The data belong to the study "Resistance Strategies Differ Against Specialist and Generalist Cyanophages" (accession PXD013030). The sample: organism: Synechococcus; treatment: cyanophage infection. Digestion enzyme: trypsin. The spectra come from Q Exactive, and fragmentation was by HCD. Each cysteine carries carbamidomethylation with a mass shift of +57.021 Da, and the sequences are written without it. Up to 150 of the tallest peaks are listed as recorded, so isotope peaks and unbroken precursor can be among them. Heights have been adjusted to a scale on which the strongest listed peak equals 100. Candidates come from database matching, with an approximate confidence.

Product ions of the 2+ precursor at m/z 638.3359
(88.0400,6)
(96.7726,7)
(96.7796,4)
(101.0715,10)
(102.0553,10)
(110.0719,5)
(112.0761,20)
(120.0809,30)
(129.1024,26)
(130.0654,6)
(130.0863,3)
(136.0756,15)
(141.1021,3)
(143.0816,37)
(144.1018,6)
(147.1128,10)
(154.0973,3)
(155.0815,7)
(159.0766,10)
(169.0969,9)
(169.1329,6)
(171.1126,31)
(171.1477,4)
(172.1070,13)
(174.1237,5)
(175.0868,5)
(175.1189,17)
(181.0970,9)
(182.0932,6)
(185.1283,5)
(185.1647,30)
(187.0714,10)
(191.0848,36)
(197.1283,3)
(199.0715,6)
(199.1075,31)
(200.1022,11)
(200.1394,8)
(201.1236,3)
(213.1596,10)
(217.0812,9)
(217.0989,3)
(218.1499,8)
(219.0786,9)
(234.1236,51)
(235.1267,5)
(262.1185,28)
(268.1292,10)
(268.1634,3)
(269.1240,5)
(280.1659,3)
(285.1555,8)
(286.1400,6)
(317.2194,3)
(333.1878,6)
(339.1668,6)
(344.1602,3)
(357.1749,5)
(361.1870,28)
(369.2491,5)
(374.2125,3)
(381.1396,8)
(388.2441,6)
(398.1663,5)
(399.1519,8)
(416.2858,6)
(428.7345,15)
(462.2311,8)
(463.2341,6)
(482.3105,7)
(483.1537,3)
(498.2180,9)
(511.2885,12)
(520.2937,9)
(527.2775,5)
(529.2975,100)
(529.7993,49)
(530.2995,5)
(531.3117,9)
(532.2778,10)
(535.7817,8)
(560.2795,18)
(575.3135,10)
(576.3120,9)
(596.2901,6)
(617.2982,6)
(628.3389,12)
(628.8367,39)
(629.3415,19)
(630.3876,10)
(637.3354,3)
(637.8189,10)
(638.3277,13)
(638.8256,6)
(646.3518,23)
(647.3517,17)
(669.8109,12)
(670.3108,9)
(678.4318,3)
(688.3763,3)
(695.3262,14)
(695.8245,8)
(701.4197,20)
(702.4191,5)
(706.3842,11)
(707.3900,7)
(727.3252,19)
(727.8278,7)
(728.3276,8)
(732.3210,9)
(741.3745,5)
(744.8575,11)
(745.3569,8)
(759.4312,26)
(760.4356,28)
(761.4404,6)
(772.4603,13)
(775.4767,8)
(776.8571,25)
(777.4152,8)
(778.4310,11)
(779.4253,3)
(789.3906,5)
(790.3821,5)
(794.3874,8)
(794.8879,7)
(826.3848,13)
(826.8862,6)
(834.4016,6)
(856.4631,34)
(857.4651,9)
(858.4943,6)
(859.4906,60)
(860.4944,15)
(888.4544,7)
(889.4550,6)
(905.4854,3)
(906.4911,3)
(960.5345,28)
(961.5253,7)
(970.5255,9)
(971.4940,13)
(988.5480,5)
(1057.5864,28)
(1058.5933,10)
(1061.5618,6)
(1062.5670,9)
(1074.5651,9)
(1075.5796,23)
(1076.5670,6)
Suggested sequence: SMPTSAAVDVVAK, 0.99
Calculated mass: 1274.6540 Da
Backbone bonds with an ion: 11 of 12
Observed mass: 1274.657 Da
Ions assigned: y11^2+ (529.2975), y9 (859.4906), y11^2+ isotope (529.7993), a2 (191.0848), y10 (960.5345), y11 (1057.5864), y1-H2O (129.1024), y7 (701.4197), y9 isotope (860.4944), y8 (772.4603), y6 (630.3876), y11 isotope (1058.5933), y1 (147.1128), int. PTS-H2O (268.1292), y5 (531.3117), b2 (219.0786), y11-H2O^2+ (520.2937), y2 (218.1499), y2-H2O (200.1394), y4 (416.2858), immonium D (88.0400), int. PTS (286.1400), y11^2+ 2nd isotope (530.2995), int. PTSA (357.1749), y7 isotope (702.4191), y2-NH3 (201.1236), y1-NH3 (130.0863), y3 (317.2194)